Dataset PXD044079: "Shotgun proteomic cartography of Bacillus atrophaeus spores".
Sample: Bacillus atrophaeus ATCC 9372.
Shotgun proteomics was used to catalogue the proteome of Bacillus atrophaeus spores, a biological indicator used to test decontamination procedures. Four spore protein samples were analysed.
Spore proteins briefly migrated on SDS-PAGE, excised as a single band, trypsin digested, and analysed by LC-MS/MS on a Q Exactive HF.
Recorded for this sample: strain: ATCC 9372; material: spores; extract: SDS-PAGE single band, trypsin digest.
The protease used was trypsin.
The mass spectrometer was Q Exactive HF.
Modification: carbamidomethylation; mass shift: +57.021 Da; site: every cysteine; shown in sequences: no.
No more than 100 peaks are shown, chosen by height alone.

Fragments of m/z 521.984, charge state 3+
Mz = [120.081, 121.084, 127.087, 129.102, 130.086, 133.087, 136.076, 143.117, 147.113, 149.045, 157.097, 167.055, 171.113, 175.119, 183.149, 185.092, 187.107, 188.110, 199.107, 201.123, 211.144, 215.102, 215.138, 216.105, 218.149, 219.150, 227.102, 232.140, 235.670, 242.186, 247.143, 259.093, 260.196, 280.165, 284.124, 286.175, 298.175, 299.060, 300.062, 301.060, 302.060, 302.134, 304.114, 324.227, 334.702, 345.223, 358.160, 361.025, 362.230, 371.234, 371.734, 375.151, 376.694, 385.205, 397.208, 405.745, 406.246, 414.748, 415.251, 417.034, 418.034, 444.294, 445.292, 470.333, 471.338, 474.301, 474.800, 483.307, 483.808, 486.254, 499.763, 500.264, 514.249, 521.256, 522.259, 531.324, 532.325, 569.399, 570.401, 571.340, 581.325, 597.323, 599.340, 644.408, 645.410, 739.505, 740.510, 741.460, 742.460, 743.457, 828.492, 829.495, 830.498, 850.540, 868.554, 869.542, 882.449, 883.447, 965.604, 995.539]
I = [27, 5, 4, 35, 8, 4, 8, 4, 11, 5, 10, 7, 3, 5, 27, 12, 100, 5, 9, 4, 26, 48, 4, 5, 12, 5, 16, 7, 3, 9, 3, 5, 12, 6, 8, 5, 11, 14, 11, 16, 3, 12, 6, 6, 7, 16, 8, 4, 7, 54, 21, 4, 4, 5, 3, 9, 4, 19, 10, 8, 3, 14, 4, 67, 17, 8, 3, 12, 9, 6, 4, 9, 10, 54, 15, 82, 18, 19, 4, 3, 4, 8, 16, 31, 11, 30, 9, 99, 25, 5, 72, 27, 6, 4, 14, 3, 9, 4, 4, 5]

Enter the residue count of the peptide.
Number of residues: 14.

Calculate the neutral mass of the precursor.
1562.930 Da, i.e. (m/z − 1.00728) × 3.

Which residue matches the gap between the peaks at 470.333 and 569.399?
With a residue mass of 99.068, valine (V) matches the gap of 99.066.

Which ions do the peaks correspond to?
147.113 [y1 +K] | 260.196 [y2 +L] | 470.333 [y4 +PL] | 235.670 [y4^2+] | 569.399 [y5 +V] | 739.505 [y7 +GL] | 868.554 [y8 +E] | 965.604 [y9 +P] | 483.307 [y9^2+] | 242.186 [b2 +LK] | 371.234 [b3 +E] | 500.264 [b4 +E] | 599.340 [b5 +V] | 882.449 [b8 +PEG] | 995.539 [b9 +L] | 129.102 [y1-H2O] | 130.086 [y1-NH3] | 850.540 [y8-H2O] | 474.301 [y9-H2O^2+] | 581.325 [b5-H2O] | 571.340 [a5] | 284.124 [int. PEG] | 324.227 [int. PLL] | 358.160 [int. EEV] | 397.208 [int. PEGL] | 486.254 [int. KEEV] | 471.338 [y4 M+1] | 474.800 [y9-H2O^2+ M+1] | 483.808 [y9^2+ M+1] | 570.401 [y5 M+1] | 740.510 [y7 M+1] | 883.447 [b8 M+1]

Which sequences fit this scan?
1) LKEEVPEGLVPLLK: 99%